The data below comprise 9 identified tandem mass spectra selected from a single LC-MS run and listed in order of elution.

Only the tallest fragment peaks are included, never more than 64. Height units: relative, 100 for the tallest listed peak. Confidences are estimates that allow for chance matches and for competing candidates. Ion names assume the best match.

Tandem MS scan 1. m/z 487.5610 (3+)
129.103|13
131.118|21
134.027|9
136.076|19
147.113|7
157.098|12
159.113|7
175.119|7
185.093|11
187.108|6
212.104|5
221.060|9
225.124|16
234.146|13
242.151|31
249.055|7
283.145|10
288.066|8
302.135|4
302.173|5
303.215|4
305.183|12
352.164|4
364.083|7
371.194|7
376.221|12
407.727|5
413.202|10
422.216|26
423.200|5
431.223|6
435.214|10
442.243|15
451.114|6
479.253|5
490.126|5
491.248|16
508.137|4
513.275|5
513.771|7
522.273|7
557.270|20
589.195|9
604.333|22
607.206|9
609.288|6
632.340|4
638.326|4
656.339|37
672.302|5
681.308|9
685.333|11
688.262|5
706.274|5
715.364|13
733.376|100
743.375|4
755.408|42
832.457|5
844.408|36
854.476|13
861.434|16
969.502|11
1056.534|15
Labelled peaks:
  755.408 y7
  656.339 y6
  557.270 y5
  442.243 y4
  1056.534 y10
  129.103 a2
  854.476 y8
  234.146 y2
  305.183 y3
  157.098 b2
  969.502 y9
  589.195 b6-H2O
  607.206 b6
  681.308 y13++
  147.113 y1
  364.083 int C[+58.0055]SD
  451.114 int SC[+58.0055]SD
  688.262 b7-H2O
  672.302 y13-H2O++
  706.274 b7
  423.200 int VDHA
  302.135 int SDV
  638.326 y6-H2O
  352.164 int VDH
First choice: VGSC[+58.0055]SDVVVDHASK
Estimated confidence: good
Probably co-isolated: LQELDAASK, 2+, precursor 487.76. Ions: b2 242.151, b3 371.194, y4 376.221, y5 491.248, y6 604.333, y7 733.376, y8 861.434

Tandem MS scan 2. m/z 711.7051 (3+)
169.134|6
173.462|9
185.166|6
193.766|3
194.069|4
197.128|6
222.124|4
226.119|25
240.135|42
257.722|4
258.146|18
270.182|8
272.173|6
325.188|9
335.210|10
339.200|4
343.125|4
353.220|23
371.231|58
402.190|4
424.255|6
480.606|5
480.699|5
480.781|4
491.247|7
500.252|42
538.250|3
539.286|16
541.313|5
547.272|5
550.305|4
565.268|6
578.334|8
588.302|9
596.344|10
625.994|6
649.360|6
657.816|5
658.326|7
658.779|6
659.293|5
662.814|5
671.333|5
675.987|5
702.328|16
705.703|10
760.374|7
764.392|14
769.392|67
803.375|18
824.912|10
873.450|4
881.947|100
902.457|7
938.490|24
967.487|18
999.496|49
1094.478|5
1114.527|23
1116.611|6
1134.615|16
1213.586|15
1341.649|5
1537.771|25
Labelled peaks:
  881.947 y15++
  769.392 y13++
  371.231 b3
  999.496 y8
  500.252 y8++
  240.135 b2-H2O
  226.119 int PQ
  1537.771 y13
  938.490 y16++
  353.220 b3-H2O
  1114.527 y9
  803.375 y6
  258.146 b2
  539.286 int PVQVD
  702.328 y5
  1134.615 b10
  1213.586 y10
  705.703 precursor-H2O+++
  824.912 y14-NH3++
  596.344 b5
  588.302 y15+++
  325.188 int QPV
  578.334 b5-H2O
  491.247 y8-H2O++
  565.268 y4
  197.128 int PV
  424.255 int PVQV
  625.994 y16+++
  1116.611 b10-H2O
  649.360 int PQPVQV
  169.134 int PV-CO
  1341.649 y11
  671.333 y11++
  662.814 y11-NH3++
  402.190 y6++
  550.305 int PQPVQ
  339.200 int LPQ
First choice: EKLPQPVQVDPVTHC[+58.0055]KEK
Estimated confidence: good

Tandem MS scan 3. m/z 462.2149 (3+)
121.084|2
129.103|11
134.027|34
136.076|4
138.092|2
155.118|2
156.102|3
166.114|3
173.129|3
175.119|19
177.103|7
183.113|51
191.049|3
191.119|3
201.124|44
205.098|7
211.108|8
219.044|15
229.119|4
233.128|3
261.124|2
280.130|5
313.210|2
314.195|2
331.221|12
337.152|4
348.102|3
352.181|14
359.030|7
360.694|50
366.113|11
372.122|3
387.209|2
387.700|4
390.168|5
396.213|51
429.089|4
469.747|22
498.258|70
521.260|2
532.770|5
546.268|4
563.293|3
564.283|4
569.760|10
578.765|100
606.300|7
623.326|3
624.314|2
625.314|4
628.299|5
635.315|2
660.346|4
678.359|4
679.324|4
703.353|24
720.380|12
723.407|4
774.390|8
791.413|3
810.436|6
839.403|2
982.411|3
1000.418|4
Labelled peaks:
  578.765 y9++
  498.258 y8++
  396.213 y6++
  360.694 y5++
  201.124 a2
  703.353 y5-NH3
  469.747 y7++
  175.119 y1
  219.044 int C[+58.0055]G
  352.181 y5-NH3++
  720.380 y5
  331.221 y2
  366.113 int C[+58.0055]GF
  569.760 y9-H2O++
  211.108 b2-H2O
  774.390 y6-NH3
  177.103 int GF-CO
  205.098 int GF
  606.300 y4-NH3
  390.168 int PYE
  628.299 y10++
  136.076 Y immonium
  387.700 y6-NH3++
  546.268 int PYER
  229.119 b2
  191.049 int C[+58.0055]G-CO
  233.128 int PY-CO
  166.114 y2++
  623.326 y4
  372.122 b3-H2O
  791.413 y6
  261.124 int PY
  313.210 y2-H2O
  314.195 y2-NH3
  387.209 y6-H2O++
First choice: EVC[+58.0055]GFAPYERR
Estimated confidence: good

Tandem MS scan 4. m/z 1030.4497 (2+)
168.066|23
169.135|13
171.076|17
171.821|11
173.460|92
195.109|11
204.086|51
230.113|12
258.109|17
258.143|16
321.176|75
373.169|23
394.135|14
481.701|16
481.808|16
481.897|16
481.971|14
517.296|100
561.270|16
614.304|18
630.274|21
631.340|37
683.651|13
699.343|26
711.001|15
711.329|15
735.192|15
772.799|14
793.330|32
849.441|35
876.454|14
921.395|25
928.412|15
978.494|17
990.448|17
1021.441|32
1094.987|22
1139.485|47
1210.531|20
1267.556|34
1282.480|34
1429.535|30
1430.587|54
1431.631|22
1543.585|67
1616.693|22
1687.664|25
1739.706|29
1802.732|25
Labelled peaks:
  517.296 y5
  321.176 y3
  1543.585 b13
  1430.587 y12
  1139.485 y10
  631.340 y6
  849.441 y8
  1267.556 y11
  1282.480 b11
  793.330 b7
  1021.441 precursor-H2O++
  1429.535 b12
  1739.706 b15
  921.395 b8
  1802.732 y16
  373.169 b3
  1616.693 y14
  630.274 b6
  614.304 y6-NH3
  978.494 y9
  258.109 int AGE
  258.143 b2
First choice: KEDAGEYQC[+58.0055]EAFNPVSSK
Estimated confidence: good

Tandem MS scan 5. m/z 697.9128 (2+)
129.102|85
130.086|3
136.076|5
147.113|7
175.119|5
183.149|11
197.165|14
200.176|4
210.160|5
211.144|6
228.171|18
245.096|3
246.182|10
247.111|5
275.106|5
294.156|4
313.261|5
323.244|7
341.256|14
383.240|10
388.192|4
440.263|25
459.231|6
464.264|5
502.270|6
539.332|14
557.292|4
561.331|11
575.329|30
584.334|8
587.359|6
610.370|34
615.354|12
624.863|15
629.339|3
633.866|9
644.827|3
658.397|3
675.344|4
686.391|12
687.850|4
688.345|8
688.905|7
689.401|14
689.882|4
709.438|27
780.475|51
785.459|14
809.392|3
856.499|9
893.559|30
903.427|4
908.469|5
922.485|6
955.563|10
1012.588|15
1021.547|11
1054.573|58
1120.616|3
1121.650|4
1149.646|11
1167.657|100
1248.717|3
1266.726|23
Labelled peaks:
  1167.657 y11
  129.102 y1-H2O
  1054.573 y10
  780.475 y8
  610.370 y6
  575.329 b11++
  893.559 y9
  709.438 y7
  440.263 y4
  1266.726 y12
  228.171 b2
  624.863 b12++
  1012.588 b10
  539.332 y5
  689.401 precursor-NH3++
  341.256 b3
  785.459 b7
  686.391 b6
  615.354 b5
  1149.646 b11
  383.240 y3
  955.563 b9
  246.182 y2
  633.866 y12++
  856.499 b8
  584.334 y11++
  147.113 y1
  688.905 precursor-H2O++
  323.244 b3-H2O
  587.359 a5
  502.270 b4
  459.231 int LC[+58.0055]LA
  211.144 b2-NH3
  275.106 int LC[+58.0055]
  247.111 int LC[+58.0055]-CO
  313.261 a3
  210.160 b2-H2O
  200.176 a2
  294.156 int VGH
  388.192 int LC[+58.0055]L
  1121.650 a11
  1248.717 b12
  658.397 a6
  130.086 y1-NH3
First choice: KVLC[+58.0055]LAVAVGHVK
Estimated confidence: good

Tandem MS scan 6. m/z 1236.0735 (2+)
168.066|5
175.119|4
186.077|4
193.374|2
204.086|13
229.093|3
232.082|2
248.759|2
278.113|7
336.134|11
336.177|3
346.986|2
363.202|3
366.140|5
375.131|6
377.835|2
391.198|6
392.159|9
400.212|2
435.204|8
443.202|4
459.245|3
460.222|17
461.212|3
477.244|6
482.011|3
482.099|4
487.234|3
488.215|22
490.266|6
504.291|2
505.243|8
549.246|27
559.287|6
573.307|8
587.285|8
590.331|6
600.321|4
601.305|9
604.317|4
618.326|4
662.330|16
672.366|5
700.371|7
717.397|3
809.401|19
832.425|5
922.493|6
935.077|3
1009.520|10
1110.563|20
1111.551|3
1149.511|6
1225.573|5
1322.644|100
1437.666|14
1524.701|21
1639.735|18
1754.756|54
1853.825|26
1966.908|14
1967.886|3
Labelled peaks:
  1322.644 y11
  1754.756 y15
  549.246 y4
  1853.825 y16
  488.215 b5-NH3
  1524.701 y13
  1110.563 y9
  809.401 y6
  1639.735 y14
  662.330 y5
  1437.666 y12
  1966.908 y17
  336.134 y2
  1009.520 y8
  601.305 b6-NH3
  392.159 int NGGY
  505.243 b5
  435.204 y3
  278.113 int GGY
  700.371 b7-NH3
  477.244 a5
  391.198 int GGYL
  375.131 int NVC[+58.0055]
  1149.511 b11
  922.493 y7
  590.331 a6
  832.425 b8
  175.119 y1
  618.326 b6
  600.321 b6-H2O
  229.093 int NGG
  1111.551 y9 isotope
  1967.886 y17 isotope
  487.234 b5-H2O
  717.397 b7
First choice: LNGGYLVDDSDPDTSLFINVC[+58.0055]R
Estimated confidence: good

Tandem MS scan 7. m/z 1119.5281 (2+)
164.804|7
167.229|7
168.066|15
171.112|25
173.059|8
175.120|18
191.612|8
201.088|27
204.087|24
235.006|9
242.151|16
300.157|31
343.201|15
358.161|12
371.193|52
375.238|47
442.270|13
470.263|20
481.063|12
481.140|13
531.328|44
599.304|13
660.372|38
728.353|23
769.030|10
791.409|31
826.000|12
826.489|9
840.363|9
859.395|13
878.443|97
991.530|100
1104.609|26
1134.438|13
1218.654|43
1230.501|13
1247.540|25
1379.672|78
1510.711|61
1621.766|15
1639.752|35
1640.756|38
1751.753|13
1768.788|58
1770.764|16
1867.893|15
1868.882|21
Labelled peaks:
  991.530 y9
  878.443 y8
  1379.672 y12
  1510.711 y13
  1768.788 y15
  371.193 b4
  375.238 y3
  531.328 y5
  1218.654 y11
  1640.756 y14 isotope
  660.372 y6
  1639.752 y14
  791.409 y7
  300.157 int VAE
  201.088 int AE
  1104.609 y10
  171.112 b2
  1247.540 b11
  728.353 b7
  1868.882 y16 isotope
  470.263 b5
  175.120 y1
  242.151 b3
  343.201 a4
  1621.766 y14-H2O
  1867.893 y16
  859.395 b8
  599.304 b6
  442.270 a5
  1230.501 b11-NH3
  1134.438 b10
  1751.753 y15-NH3
  358.161 int EVE
First choice: AVAEVEEMC[+58.0055]NILSMEGVTVR
Estimated confidence: good

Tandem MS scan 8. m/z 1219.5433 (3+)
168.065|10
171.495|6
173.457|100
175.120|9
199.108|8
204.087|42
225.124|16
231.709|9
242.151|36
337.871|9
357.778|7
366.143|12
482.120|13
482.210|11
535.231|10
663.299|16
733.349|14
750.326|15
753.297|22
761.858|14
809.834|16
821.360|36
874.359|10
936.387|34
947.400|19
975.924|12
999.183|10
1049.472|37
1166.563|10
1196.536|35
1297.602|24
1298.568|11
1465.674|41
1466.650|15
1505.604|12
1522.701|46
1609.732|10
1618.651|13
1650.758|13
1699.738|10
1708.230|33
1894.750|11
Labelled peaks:
  1522.701 y14
  1465.674 y13
  1049.472 y9
  821.360 y7
  242.151 b2
  1196.536 y10
  936.387 y8
  1708.230 y30++
  1297.602 y11
  225.124 b2-NH3
  663.299 y5
  750.326 y6
  733.349 y13++
  761.858 y14++
  1650.758 y15
  1699.738 y30-NH3++
  535.231 y4
  175.120 y1
  199.108 int PT
First choice: LQPTGSQC[+58.0055]VEHEC[+58.0055]FALFQGPATFLDASQAC[+58.0055]QR
Estimated confidence: good

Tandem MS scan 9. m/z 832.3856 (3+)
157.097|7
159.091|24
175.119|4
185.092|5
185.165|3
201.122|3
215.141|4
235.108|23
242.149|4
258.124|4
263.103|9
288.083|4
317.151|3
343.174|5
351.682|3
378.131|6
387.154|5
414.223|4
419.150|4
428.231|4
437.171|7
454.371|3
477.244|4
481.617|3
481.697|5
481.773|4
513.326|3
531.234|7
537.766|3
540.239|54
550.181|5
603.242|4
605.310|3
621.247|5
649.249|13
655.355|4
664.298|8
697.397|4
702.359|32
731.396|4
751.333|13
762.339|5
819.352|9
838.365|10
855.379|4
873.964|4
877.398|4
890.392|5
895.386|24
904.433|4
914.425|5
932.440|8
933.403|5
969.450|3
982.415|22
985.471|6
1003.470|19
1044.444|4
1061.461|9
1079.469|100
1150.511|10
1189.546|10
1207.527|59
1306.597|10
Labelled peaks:
  1079.469 y11
  1207.527 y13
  540.239 y11++
  895.386 y9
  159.091 W immonium
  235.108 a2
  982.415 y10
  1003.470 b10
  649.249 b6
  751.333 y7
  1150.511 y12
  838.365 y8
  1189.546 b11
  1306.597 y14
  1061.461 y11-H2O
  263.103 b2
  819.352 b8
  664.298 y6
  932.440 b9
  437.171 y3
  531.234 y11-H2O++
  157.097 int GV
  378.131 b3
  985.471 b10-H2O
  387.154 int DDGV
  550.181 b5
  762.339 b7
  343.174 int WVG
  185.092 int PS
  914.425 b9-H2O
  621.247 a6
  258.124 int AW
  242.149 int GLA
  428.231 int GLAW
  288.083 int DDG
  904.433 a9
First choice: DFDDGVLGLAWVGAPSGSSGGIC[+58.0055]EK
Estimated confidence: good

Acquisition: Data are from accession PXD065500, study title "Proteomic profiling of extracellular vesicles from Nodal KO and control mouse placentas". Organism(s): Mus musculus. Sample details: material: placental extracellular vesicles; time: embryonic day 10.5; extract: size exclusion chromatography EVs, gel band. Enzyme: trypsin. Instrument of acquisition: Orbitrap Fusion.